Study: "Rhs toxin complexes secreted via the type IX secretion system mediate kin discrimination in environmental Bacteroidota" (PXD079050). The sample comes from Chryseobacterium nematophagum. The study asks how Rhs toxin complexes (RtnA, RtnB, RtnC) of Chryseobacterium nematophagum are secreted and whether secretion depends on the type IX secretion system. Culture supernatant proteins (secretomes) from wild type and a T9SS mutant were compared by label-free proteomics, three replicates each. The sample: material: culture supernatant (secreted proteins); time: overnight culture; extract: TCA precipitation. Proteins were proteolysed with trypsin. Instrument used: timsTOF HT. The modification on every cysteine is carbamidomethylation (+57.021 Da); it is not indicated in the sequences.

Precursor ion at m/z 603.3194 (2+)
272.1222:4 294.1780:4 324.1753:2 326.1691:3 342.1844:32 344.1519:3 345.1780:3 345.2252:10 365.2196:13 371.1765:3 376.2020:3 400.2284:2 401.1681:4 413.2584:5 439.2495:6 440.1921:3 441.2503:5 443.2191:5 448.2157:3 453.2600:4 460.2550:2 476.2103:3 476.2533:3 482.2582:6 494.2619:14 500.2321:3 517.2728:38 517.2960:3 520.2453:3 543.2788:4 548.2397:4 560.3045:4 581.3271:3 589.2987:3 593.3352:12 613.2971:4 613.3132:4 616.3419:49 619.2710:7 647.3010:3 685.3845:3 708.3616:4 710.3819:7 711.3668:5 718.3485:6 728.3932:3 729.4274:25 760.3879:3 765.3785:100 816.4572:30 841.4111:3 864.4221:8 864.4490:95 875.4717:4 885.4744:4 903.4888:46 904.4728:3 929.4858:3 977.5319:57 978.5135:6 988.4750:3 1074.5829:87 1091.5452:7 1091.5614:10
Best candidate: MPLVGDVEFAK
Conf.: confident
Modifications: none | Chemical formula: C55H88N12O16S | Theoretical neutral mass: 1204.6162 Da | Precursor error: +6.7 ppm | Matched intensity: 56% | Bond coverage: 9 of 10 | Measured neutral mass: 1204.624 Da | Stretches of unproven order: A10-K11
Explained peaks: y3 (365.2196); y4 (494.2619); y5 (593.3352); y6 (708.3616); y7 (765.3785); y8 (864.4490); y9 (977.5319); y10 (1074.5829); b3 (342.1844); b4 (441.2503); b6 (613.2971); b8 (841.4111); b9 (988.4750); y4-H2O (476.2533); b3-H2O (324.1753); a4 (413.2584); internal VGD (272.1222); internal GDVE (401.1681); internal PLVGD (482.2582); internal PLVGDV (581.3271)